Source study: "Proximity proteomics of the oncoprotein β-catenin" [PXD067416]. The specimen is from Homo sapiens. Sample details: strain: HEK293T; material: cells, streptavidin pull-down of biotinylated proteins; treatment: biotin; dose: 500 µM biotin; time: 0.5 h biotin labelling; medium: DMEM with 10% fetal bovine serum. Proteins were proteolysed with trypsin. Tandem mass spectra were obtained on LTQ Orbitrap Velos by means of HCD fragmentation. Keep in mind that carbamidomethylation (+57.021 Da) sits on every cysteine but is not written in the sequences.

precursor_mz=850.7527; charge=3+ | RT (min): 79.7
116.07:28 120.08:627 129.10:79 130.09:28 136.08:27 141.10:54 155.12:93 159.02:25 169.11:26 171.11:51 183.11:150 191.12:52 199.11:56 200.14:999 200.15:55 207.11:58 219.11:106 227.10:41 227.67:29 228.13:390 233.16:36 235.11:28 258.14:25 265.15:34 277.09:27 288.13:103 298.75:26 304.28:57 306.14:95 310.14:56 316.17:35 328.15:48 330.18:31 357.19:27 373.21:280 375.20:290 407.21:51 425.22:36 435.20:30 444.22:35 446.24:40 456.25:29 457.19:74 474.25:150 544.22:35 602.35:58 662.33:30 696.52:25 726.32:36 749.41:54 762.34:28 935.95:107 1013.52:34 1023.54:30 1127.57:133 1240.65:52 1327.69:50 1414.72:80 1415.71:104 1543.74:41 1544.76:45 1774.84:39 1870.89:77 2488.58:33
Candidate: NLFASFPTEESSINYTFKTPEK
Est. probability: 99%
PTMs: none
Formula: C117H172N26O38
Calculated mass: 2549.2326 Da
Error: +1.4 ppm
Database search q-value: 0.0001
Protein's organism: Homo sapiens
Order not fixed by the main ion series: N1-L2, S5-F6, P7-E9, Y15-T16, P20-K22
Fragment assignments: 120.08 -> immonium F | 129.10 -> y1-H2O | 130.09 -> y1-NH3 | 136.08 -> immonium Y | 171.11 -> PT-CO internal | 191.12 -> FA-CO internal | 199.11 -> PT internal | 200.14 -> a2 | 207.11 -> SF-CO internal | 219.11 -> FA internal | 227.10 -> PE internal | 228.13 -> b2 | 235.11 -> SF internal | 258.14 -> y2-H2O | 288.13 -> FAS-H2O internal | 306.14 -> FAS internal | 310.14 -> PTE-H2O internal | 328.15 -> PTE internal | 357.19 -> b3-H2O | 373.21 -> y3 | 375.20 -> b3 | 446.24 -> b4 | 456.25 -> y4-H2O | 457.19 -> PTEE internal | 474.25 -> y4 | 544.22 -> PTEES internal | 602.35 -> y5 | 662.33 -> b6-H2O | 749.41 -> y6 | 935.95 -> y16++ | 1013.52 -> y8 | 1127.57 -> y9 | 1240.65 -> y10 | 1327.69 -> y11 | 1414.72 -> y12 | 1415.71 -> y12 isotope | 1543.74 -> y13 | 1870.89 -> y16